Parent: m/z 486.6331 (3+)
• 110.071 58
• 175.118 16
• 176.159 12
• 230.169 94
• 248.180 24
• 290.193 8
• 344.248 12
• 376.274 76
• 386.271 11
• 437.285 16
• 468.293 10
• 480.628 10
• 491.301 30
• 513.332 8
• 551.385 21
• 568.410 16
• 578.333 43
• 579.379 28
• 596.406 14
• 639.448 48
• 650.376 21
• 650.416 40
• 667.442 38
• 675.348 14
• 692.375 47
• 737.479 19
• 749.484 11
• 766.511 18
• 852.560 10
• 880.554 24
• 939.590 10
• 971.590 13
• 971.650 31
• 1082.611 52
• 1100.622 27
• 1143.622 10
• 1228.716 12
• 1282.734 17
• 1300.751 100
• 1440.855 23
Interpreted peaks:
- 376.274: y1 +K(tmt)
- 491.301: y2 +D
- 578.333: y3 +S
- 692.375: y4 +N
- 386.271: b1 +(tmt)-R
- 596.406: b3 +PL
- 667.442: b4 +A
- 766.511: b5 +V
- 880.554: b6 +N
- 1082.611: b8 +SD
- 675.348: y4-NH3
- 579.379: b3-NH3
- 290.193: b3-NH3^2+
- 650.416: b4-NH3
- 749.484: b5-NH3
- 568.410: a3
- 639.448: a4
- 852.560: a6
- 480.628: precursor-H2O^3+
- 230.169: intact tag
Suggested sequence: (tmt)-RPLAVNSDK(tmt) - very strong
Mods: a TMT 6/10/11-plex tag on the N-terminus and a TMT 6/10/11-plex tag on K9 | Chemical formula: C58[13C]8H114N16[15N]2O18 | Calculated mass: 1456.8768 Da | Cleavages seen: 7 of 8 | Protein match: Nucleophosmin (NEMVEDRAFT_v1g241784, A7RZK8) | Position in protein: 145-153 | Precursor neutral mass: 1456.877 Da | Order not shown by the fragments: P2-L3

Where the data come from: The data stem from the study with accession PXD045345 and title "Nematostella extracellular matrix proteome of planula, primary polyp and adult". The sample was sourced from Nematostella vectensis. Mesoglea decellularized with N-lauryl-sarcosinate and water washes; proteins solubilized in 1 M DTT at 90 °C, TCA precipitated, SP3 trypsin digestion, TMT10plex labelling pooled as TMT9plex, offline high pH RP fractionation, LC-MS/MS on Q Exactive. Sample conditions: material: decellularized mesoglea (extracellular matrix). Enzymatic digestion was performed using trypsin. Mass spectrometer: Q Exactive.